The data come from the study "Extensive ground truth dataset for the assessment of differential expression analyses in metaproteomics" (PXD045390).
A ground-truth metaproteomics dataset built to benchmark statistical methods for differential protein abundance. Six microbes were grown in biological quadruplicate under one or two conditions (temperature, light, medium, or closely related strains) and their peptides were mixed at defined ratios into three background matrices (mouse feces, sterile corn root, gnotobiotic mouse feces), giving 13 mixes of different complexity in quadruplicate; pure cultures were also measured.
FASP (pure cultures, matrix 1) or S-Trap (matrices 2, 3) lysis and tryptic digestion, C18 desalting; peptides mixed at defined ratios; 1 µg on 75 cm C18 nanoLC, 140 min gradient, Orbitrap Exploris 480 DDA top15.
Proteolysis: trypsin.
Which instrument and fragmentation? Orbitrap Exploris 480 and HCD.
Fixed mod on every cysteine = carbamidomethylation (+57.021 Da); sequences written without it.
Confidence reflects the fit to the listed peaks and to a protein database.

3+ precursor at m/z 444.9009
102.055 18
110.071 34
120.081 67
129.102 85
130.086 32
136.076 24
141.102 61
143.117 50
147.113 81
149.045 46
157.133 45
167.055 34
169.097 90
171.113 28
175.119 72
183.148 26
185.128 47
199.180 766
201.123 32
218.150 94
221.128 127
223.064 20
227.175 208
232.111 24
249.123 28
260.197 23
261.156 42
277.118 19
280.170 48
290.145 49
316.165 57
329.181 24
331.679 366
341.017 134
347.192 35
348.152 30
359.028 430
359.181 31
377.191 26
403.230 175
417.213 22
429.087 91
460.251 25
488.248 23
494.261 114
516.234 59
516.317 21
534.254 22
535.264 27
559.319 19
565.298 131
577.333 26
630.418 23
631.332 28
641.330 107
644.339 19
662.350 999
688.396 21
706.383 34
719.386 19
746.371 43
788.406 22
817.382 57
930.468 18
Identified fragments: 403.230 -> y3; 175.119 -> y1; 817.382 -> b7; 290.145 -> y2; 746.371 -> y6; 110.071 -> immonium H; 359.181 -> b3-18; 377.191 -> b3; 516.317 -> y4; 930.468 -> b8
Possible sequences:
* [Gln->pyro-Glu]-QKHPIDDILDR [90%]
PTMs: cyclisation to pyroglutamate on the N-terminus | Bond coverage: 6 of 10 | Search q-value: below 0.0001 | Order taken from the database: Q1-H3, P4-I5
Apparently also in the isolation window: IIPAFEAK (2+), giving 147.113 -> y1; 218.150 -> y2; 227.175 -> b2; 347.192 -> y3; 494.261 -> y4; 565.298 -> y5; 662.350 -> y6